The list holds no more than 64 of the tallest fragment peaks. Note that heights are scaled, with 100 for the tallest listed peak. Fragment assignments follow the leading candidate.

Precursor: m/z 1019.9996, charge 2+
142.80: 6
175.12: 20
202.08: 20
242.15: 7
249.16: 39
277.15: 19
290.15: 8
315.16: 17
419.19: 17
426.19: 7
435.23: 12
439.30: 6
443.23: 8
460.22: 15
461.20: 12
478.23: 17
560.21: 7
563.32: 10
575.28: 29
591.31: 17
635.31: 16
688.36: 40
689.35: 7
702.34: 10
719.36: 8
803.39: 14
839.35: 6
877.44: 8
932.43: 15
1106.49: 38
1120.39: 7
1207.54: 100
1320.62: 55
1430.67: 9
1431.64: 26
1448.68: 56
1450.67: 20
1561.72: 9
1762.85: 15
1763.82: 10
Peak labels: 175.12 y1 +R | 290.15 y2 +D | 419.19 y3 +E | 575.28 y5 +GV | 688.36 y6 +L | 803.39 y7 +D | 932.43 y8 +E | 1106.49 y10 +SS | 1207.54 y11 +T | 1320.62 y12 +I | 1448.68 y13 +Q | 1762.85 y16 +SNI | 277.15 b2 +YI | 478.23 b4 +SN | 591.31 b5 +I | 719.36 b6 +Q | 1430.67 y13-H2O | 1431.64 y13-NH3 | 460.22 b4-H2O | 461.20 b4-NH3 | 702.34 b6-NH3 | 249.16 a2 | 563.32 a5 | 202.08 internal-SN | 242.15 internal-IQ | 315.16 internal-ISN
Peptide candidates:
1. YISNIQITSSEDLGVEDR, confident, 99%
Modified residues: none; Theoretical neutral mass: 2037.9855 Da; From protein: Glucose-6-phosphate 1-dehydrogenase (zwf, A0ABN3ZDJ3); Protein's organism: Bacillus atrophaeus

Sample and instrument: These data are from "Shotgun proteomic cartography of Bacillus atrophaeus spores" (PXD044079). Source species: Bacillus atrophaeus ATCC 9372. Sample details: strain: ATCC 9372; material: spores; extract: SDS-PAGE single band, trypsin digest. Proteolysis was carried out with trypsin. What were the spectra measured on? Q Exactive HF.